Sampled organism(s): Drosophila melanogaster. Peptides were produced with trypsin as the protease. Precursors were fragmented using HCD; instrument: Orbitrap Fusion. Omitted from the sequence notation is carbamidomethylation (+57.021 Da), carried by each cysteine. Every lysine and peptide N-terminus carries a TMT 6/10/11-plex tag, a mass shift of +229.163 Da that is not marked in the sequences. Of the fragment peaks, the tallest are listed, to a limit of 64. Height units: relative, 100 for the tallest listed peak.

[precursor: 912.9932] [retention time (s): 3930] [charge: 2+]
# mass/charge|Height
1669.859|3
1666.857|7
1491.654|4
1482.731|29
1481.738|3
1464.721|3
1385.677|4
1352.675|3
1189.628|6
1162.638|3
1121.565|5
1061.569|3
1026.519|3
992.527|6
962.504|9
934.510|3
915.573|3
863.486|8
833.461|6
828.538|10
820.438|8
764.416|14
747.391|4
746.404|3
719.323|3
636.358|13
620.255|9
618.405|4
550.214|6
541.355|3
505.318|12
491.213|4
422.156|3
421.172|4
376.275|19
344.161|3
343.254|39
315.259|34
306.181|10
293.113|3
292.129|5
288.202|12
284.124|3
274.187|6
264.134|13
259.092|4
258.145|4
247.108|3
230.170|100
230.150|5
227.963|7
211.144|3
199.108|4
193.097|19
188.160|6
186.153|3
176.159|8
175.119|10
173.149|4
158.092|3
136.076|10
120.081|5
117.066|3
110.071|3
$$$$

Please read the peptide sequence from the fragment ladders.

Converting the precursor at m/z 912.9932 (2+) to neutral mass gives 1823.972 Da.

y ladder, read from the C-terminal end, beginning with water plus a proton (19.018):
y1 376.275: +357.257 = K(+229.16)
y2 505.318: +129.043 = E
y3 636.358: +131.040 = M
y4 764.416: +128.058 = Q
y5 863.486: +99.070 = V
y6 992.527: +129.041 = E
y7 1121.565: +129.038 = E
y9 1385.677: +264.112 = a gap (could be T + Y, in either order)
y10 1482.731: +97.054 = P
End of the y ladder to MH+: 342.25 = L/I with the terminal +229.16

b series, reading in from the N-terminus, initial value a proton (1.007):
b1 343.254: +342.247 = L/I with the terminal +229.16
b3 541.355: +198.101 = a gap (could be P + T, in either order)
b5 833.461: +292.106 = a gap (could be E + Y, in either order)
b6 962.504: +129.043 = E
b7 1061.569: +99.065 = V
b8 1189.628: +128.059 = Q
Taking water and the last b ion from MH+ leaves 617.34 = residues left unassigned

Between the cleavages of b 541.355 and y 1385.677, by the precursor mass: 101.05 = T
Between the cleavages of b 541.355 and y 1121.565, by the precursor mass: 163.07 = Y

Peptide matched to the spectrum: LPTYEEVQMEK, computed mass 1823.974 Da. Telling L from I takes more than these masses.

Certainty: confident, 99%
Fragment ions:
ion	m/z
immonium Y	136.076
internal PT	199.108
intact tag	230.170
internal EE	259.092
internal YE	293.113
a1	315.259
b1	343.254
y1	376.275
internal YEE	422.156
internal PTYE	491.213
y2	505.318
b3	541.355
internal PTYEE	620.255
y3	636.358
internal PTYEEV	719.323
y4-H2O	746.404
y4-NH3	747.391
y4	764.416
b5	833.461
y5	863.486
a6	934.510
b6	962.504
y6	992.527
b7	1061.569
y7	1121.565
b8	1189.628
y9	1385.677
y10-H2O	1464.721
y10	1482.731